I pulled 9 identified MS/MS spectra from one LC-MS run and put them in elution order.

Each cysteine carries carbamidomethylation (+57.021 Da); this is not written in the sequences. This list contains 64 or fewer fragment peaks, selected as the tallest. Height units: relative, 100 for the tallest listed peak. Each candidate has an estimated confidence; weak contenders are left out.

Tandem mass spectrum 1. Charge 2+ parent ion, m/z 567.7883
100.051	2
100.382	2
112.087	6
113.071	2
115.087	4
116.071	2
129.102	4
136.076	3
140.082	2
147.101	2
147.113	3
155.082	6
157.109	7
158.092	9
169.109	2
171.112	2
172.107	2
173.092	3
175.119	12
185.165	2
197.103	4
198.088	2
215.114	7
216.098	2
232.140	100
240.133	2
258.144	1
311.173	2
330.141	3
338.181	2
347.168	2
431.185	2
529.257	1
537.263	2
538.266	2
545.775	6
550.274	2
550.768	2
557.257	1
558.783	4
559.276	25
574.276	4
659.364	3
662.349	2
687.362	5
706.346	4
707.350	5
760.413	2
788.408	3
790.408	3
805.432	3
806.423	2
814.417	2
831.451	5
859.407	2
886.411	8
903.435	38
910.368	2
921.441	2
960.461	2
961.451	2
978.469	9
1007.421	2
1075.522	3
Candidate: RGMGATLTDGR - secure, 99%
Calculated mass: 1133.5611 Da
Marked peaks:
112.087  imm(R-NH3)
155.082  internal AT-H2O
157.109  y1-H2O
158.092  y1-NH3
173.092  internal AT
175.119  y1
197.103  b2-NH3
215.114  y2-NH3
232.140  y2
330.141  y3-NH3
347.168  y3
431.185  y4-NH3
558.783  precursor-H2O^2
559.276  precursor-NH3^2
574.276  b6
659.364  a7
662.349  y6
687.362  b7
760.413  a8
788.408  b8
790.408  y8
886.411  b9-NH3
903.435  b9
921.441  y9
960.461  b10
978.469  y10

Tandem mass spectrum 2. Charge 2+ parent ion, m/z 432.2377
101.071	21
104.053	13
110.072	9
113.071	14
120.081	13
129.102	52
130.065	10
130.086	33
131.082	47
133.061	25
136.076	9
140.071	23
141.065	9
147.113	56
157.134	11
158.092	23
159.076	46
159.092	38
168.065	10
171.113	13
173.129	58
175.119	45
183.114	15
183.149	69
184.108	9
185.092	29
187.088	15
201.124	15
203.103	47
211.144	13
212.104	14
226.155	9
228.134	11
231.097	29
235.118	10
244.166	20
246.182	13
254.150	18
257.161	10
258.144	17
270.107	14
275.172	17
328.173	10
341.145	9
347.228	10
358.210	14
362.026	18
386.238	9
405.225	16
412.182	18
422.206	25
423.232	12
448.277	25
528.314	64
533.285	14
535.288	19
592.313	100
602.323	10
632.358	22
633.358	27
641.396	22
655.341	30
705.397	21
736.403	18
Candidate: ASLGLM[Oxidation]QK - secure, 99%
Calculated mass: 862.4582 Da
Marked peaks:
101.071  imm(Q)
104.053  imm(M)
129.102  y1-H2O
130.086  y1-NH3
131.082  a2
141.065  b2-H2O
147.113  y1
159.076  b2
244.166  a3
254.150  b3-H2O
257.161  y2-H2O
258.144  y2-NH3
275.172  y2
358.210  y3-CH4SO
422.206  y3
423.232  precursor-H2O^2
528.314  y5-CH4SO
535.288  y4
592.313  y5
641.396  y6-CH4SO
705.397  y6

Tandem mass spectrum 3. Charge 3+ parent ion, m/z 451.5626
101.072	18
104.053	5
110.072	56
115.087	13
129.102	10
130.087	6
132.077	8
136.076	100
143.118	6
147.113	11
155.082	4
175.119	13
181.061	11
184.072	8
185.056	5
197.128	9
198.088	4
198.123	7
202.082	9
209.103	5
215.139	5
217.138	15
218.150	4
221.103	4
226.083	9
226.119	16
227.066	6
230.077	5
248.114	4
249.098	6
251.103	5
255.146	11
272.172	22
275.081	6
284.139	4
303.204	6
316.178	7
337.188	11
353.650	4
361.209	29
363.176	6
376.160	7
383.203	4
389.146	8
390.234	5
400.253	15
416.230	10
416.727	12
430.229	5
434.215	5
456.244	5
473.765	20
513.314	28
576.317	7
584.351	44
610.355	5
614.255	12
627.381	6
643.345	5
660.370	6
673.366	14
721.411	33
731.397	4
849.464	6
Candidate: QDYPQHALQPR - secure, 99%
Calculated mass: 1351.6633 Da
Marked peaks:
101.072  a1
110.072  imm(H)
136.076  imm(Y)
175.119  y1
198.123  internal PQ-CO
209.103  internal HA
226.083  b2-H2O
226.119  internal PQ
227.066  b2-NH3
255.146  y2-NH3
272.172  y2
316.178  y8^3
361.209  y6^2
363.176  internal PQH
376.160  b6-H2O^2
383.203  y3-NH3
389.146  b3-H2O
416.727  y7-NH3^2
434.215  internal PQHA
473.765  y8^2
513.314  y4
584.351  y5
614.255  b5-H2O
721.411  y6
849.464  y7

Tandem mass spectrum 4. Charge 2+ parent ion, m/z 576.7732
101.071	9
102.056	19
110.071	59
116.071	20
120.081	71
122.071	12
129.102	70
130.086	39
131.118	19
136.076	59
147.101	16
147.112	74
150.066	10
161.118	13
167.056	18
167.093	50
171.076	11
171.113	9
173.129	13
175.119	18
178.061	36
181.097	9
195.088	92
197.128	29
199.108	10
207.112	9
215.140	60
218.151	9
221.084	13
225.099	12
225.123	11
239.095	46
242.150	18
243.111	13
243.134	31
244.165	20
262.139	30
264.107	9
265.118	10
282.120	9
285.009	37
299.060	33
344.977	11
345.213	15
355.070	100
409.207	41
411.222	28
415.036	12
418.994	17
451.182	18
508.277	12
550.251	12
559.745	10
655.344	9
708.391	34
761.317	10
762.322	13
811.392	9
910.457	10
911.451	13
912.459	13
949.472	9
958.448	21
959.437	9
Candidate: GHSSEFVFDK - secure, 99%
Calculated mass: 1151.5247 Da
Marked peaks:
102.056  imm(E)
110.071  imm(H)
120.081  imm(F)
129.102  y1-H2O
130.086  y1-NH3
147.112  y1
167.093  a2
195.088  b2
262.139  y2
264.107  b3-H2O
282.120  b3
409.207  y3
451.182  internal SSEF
508.277  y4
655.344  y5
958.448  y8

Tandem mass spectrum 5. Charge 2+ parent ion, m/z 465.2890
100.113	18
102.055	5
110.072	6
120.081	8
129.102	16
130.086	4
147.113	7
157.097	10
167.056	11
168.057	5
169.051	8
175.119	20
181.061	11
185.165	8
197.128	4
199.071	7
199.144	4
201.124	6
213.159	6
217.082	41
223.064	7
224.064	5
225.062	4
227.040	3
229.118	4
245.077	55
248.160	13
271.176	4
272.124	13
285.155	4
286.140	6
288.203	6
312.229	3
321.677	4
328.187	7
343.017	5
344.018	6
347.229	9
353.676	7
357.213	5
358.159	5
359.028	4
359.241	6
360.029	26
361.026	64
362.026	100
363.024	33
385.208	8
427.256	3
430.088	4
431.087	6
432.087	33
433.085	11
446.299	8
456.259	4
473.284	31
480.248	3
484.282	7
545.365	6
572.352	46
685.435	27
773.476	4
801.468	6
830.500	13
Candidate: VGDLVVVTK - probable, 90%
Calculated mass: 928.5593 Da
Marked peaks:
129.102  a2
130.086  y1-NH3
147.113  y1
157.097  b2
248.160  y2
272.124  b3
347.229  y3
357.213  a4
385.208  b4
446.299  y4
545.365  y5
773.476  y7
830.500  y8
Another precursor seems to contribute: DEIVNALR (2+), giving y1 175.119, b2 245.077, y2 288.203, b3 358.159, y3 359.241, y4 473.284, y5 572.352, y6 685.435

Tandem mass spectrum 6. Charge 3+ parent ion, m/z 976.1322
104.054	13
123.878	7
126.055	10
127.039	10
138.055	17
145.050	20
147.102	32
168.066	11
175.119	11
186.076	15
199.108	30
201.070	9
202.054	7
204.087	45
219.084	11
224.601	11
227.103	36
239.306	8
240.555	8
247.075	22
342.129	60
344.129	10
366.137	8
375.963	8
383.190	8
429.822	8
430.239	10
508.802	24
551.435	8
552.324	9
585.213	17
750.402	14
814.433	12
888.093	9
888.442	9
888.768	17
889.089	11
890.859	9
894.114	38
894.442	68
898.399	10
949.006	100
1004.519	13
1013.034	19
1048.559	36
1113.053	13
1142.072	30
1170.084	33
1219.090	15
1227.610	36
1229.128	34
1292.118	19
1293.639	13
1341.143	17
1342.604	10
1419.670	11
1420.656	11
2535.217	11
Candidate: MDPEDGGEAQPTAQHSTASPPTVPRPPR - probable, 90%
Calculated mass: 2925.3675 Da
Marked peaks:
104.054  imm(M)
175.119  y1
219.084  a2
247.075  b2
342.129  internal DPE
344.129  b3
383.190  internal SPPT
508.802  y9^2
552.324  y10^2
585.213  internal PEDGGE
750.402  y14^2
814.433  y15^2
949.006  y18^2
1004.519  y19-NH3^2
1013.034  y19^2
1048.559  y20^2
1113.053  y21^2
1170.084  y23^2
1219.090  y24-NH3^2
1227.610  y24^2
1292.118  y25^2

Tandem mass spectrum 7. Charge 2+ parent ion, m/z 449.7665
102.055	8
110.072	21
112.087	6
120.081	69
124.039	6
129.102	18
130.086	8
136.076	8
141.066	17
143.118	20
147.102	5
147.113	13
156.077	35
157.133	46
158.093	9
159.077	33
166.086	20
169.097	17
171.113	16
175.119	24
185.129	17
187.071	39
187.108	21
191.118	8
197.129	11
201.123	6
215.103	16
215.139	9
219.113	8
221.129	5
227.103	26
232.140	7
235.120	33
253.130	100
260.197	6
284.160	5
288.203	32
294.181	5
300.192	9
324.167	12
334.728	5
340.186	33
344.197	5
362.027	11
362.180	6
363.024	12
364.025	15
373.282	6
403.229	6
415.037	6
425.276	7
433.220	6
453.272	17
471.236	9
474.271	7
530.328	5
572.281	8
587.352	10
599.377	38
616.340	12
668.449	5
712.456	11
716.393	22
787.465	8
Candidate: GELPEIIK - secure, 99%
Calculated mass: 897.5171 Da
Marked peaks:
102.055  imm(E)
129.102  y1-H2O
130.086  y1-NH3
147.113  y1
159.077  a2
187.071  b2
260.197  y2
300.192  y5^2
373.282  y3
599.377  y5
712.456  y6
Another precursor seems to contribute: AIELADLR (2+), giving y1 175.119, b2 185.129, y2 288.203, y3 403.229, y4 474.271, y5 587.352, y6 716.393

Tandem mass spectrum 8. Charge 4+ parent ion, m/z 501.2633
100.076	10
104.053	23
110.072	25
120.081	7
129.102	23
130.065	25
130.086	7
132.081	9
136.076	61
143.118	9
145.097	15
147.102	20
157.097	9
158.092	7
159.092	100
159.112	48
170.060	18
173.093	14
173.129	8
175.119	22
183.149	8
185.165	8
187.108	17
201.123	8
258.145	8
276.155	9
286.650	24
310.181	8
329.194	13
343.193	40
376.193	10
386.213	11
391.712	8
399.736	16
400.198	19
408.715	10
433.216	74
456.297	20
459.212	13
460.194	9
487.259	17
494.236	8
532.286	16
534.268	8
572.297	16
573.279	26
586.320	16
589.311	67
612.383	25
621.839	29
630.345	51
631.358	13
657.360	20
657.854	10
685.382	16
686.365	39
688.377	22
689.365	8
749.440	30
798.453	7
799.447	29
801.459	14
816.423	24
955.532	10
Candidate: ATGTLNMAAGEVHHGVPLAR - probable, 90%
Calculated mass: 2001.0214 Da
Marked peaks:
104.053  imm(M)
110.072  imm(H)
145.097  a2
158.092  y1-NH3
173.093  b2
175.119  y1
329.194  y9^3
456.297  y4
586.320  y11^2
612.383  y6
621.839  y12^2
657.360  y13^2
749.440  y7
Another precursor seems to contribute: QPGGHLLLVGVGGSGR (3+), giving y4 376.193, y5 433.216, y6 532.286, y8 688.377, y9 801.459

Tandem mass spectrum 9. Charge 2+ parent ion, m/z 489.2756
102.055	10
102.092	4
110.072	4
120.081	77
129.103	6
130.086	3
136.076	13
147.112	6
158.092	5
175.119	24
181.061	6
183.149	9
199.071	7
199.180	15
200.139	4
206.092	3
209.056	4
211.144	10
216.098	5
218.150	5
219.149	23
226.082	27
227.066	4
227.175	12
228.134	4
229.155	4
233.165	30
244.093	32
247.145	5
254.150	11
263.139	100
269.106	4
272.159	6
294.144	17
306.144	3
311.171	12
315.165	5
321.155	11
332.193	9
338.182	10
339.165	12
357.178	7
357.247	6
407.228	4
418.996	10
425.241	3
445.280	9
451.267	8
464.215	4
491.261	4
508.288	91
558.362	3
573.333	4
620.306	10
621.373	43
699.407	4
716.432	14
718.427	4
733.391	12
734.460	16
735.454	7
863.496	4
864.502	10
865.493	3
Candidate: ENLLGLYR - secure, 99%
Calculated mass: 976.5342 Da
Marked peaks:
102.055  a1
136.076  imm(Y)
158.092  y1-NH3
175.119  y1
216.098  a2
226.082  b2-H2O
227.066  b2-NH3
244.093  b2
321.155  y2-NH3
338.182  y2
339.165  b3-H2O
357.178  b3
451.267  y3
491.261  y4-NH3
508.288  y4
621.373  y5
734.460  y6
Another precursor seems to contribute: IFGTILNAK (2+), giving y1 147.112, y2 218.150, y3 332.193, y4 445.280, y5 558.362, y7 716.432, y8 863.496

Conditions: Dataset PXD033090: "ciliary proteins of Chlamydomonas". Sample source (organism): Chlamydomonas reinhardtii. The sample: strain: 21gr (CC-1690, mt+); genotype: wild type; material: cilia. The digest was prepared with trypsin. Recorded with HCD fragmentation (instrument: Q Exactive HF).